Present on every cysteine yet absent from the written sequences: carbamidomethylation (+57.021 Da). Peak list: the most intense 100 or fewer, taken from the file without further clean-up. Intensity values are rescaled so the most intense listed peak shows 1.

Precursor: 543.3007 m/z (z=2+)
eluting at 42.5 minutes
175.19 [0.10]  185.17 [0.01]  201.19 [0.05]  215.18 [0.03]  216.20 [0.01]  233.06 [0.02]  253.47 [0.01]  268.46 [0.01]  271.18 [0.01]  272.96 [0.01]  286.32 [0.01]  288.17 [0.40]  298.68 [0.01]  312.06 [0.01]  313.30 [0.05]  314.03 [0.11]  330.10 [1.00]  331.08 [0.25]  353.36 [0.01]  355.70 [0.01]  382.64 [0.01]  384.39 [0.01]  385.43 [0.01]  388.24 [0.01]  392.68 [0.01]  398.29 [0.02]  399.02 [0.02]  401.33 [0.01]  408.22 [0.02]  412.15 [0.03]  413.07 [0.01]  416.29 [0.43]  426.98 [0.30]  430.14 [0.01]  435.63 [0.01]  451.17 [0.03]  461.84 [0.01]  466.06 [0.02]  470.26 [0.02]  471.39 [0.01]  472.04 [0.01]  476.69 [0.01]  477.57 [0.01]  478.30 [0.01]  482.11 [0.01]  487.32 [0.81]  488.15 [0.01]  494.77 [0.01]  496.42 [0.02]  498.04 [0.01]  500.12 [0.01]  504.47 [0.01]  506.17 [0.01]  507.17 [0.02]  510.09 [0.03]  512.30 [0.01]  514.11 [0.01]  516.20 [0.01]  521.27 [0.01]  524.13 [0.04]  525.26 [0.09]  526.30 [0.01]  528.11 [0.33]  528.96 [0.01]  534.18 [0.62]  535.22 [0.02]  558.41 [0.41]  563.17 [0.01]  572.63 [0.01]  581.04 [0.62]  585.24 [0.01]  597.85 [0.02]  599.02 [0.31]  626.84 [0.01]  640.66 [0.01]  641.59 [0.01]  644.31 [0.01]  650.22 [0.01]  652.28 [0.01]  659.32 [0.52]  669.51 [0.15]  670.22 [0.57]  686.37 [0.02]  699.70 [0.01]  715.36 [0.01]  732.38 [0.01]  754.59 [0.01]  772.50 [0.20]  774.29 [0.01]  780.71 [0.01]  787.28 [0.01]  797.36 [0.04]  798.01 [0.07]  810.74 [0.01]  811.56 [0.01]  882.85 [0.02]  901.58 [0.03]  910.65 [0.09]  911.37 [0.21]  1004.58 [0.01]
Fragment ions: 330.10 [y6^2], 487.32 [y4], 534.18 [prec-H2O^2], 670.22 [b7], 659.32 [y6], 416.29 [y3], 558.41 [y5], 288.17 [y2], 528.11 [b5], 599.02 [b6], 426.98 [b4], 911.37 [b9], 772.50 [y7], 314.03 [b3], 175.19 [y1], 901.58 [y8], 510.09 [b5-H2O], 451.17 [y8^2], 488.15 [y4 isotope], 528.96 [b5 isotope]
Peptide matches:
1. (ac)-AAELTAAQLR (near certain, 99%)
Modified residues: acetylation on the N-terminus
Elemental formula: C46H80N14O16
Calculated monoisotopic mass: 1084.5877 Da
Mass error: -0.8 ppm
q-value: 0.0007
Precursor neutral mass: 1084.587 Da

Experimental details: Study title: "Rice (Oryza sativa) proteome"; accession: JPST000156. The sample was prepared from Oryza sativa. Sample conditions: material: undifferentiated cultured cells; extract: tryptic digest; fraction: SCX flow-through. Digested with trypsin. The measurements used LTQ Orbitrap as the mass spectrometer and CID for fragmentation. Expect fragment mass errors of up to 0.5 m/z.